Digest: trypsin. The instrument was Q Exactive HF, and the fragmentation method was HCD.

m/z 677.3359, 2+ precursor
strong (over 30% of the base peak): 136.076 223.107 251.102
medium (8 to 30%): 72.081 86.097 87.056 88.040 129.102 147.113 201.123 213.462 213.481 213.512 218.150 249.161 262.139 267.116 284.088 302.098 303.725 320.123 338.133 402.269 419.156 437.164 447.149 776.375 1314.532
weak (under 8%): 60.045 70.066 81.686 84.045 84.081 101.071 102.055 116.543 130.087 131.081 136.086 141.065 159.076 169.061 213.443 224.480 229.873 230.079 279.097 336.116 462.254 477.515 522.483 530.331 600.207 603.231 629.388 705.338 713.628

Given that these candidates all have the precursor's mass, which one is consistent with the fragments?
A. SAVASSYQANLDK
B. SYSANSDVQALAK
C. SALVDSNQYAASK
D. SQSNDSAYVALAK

(B)
b and y ion matches: 3 for A, 7 for B, 2 for C and 3 for D.

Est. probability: 99%
Annotated peaks: 223.11 -> a2+; 136.08 -> imm. Y; 251.10 -> b2+; 86.10 -> imm. L/I; 147.11 -> y1+; 320.12 -> b3-H2O+; 129.10 -> y1-H2O+; 72.08 -> imm. V; 338.13 -> b3+; 402.27 -> y4+; 87.06 -> imm. N; 88.04 -> imm. D; 218.15 -> y2+; 201.12 -> y2-NH3+; 530.33 -> y5+; 159.08 -> int(SA); 84.05 -> imm. Q-NH3; 131.08 -> int(SA-CO); 60.05 -> a1+; 101.07 -> imm. Q; 141.07 -> int(SA-H2O); 629.39 -> y6+; 130.09 -> y1-NH3+; 84.08 -> imm. K-NH3
Further peaks fit a co-eluting peptide: EGDYLANETVDK (2+), giving 262.14 -> y2+; 302.10 -> b3+; 462.25 -> y4+; 705.34 -> y6+; 776.38 -> y7+